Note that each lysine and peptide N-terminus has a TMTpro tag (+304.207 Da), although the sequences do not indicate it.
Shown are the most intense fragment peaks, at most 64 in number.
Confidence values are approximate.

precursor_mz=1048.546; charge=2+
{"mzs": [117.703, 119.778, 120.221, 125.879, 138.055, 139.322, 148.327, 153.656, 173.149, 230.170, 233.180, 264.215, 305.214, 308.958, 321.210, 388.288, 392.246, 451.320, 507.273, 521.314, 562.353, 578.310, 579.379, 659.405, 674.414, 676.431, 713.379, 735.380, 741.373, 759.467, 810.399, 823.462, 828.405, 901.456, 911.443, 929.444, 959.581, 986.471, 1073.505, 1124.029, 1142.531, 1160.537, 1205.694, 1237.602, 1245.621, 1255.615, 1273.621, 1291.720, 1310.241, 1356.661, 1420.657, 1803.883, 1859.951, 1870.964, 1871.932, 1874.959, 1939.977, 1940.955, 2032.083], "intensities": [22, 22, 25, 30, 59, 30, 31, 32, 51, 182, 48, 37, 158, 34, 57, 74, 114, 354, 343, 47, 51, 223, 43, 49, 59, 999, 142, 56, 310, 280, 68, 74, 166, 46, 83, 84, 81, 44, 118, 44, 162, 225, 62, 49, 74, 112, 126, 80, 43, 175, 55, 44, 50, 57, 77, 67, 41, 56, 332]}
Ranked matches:
1. SDAYSTGSSLM[Oxidation]PQK, 99%
Monoisotopic mass: 2095.0753 Da
Share of listed intensity explained: 73%
Cleavages seen: 13 of 13
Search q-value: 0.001
Protein match: Argininosuccinate lyase (Asl, Q91YI0)
Protein's organism: Mus musculus
Precursor neutral mass: 2095.077 Da
Termini: one end was not made by the enzyme
Stretches of unproven order: none
Fragment matches: [(305.214, "intact tag"), (392.246, "b(1)"), (451.320, "y(1)"), (507.273, "b(2)"), (562.353, "y(2)-NH3"), (578.310, "b(3)"), (579.379, "y(2)"), (659.405, "y(3)-NH3"), (676.431, "y(3)"), (713.379, "a(4)"), (741.373, "b(4)"), (759.467, "y(4)-CH4SO"), (810.399, "b(5)-H2O"), (823.462, "y(4)"), (828.405, "b(5)"), (901.456, "a(6)"), (911.443, "b(6)-H2O"), (929.444, "b(6)"), (959.581, "y(6)-CH4SO"), (986.471, "b(7)"), (1073.505, "b(8)"), (1142.531, "b(9)-H2O"), (1160.537, "b(9)"), (1245.621, "a(10)"), (1255.615, "b(10)-H2O"), (1273.621, "b(10)"), (1291.720, "y(10)-CH4SO"), (1356.661, "b(11)-CH4SO"), (1420.657, "b(11)")]

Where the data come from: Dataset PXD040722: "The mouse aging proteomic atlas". Species of origin: Mus musculus. Proteomic atlas of aging across eight mouse tissues (aorta, brain, heart, kidney, liver, lung, gastrocnemius muscle, abdominal skin) from male mice aged 6, 15, 24 and 30 months, with 4 biological replicates per age. Whole-tissue lysates and, for five tissues, a low-soluble protein-enriched fraction were analysed with TMT16plex labelling, so each multiplexed run combines all ages. The sample: strain: C57BL/6J; genotype: wild type; mixed in run: ages 6, 15, 24 and 30 months. The peptides come from proteins digested with trypsin. Recorded on Orbitrap Fusion Lumos.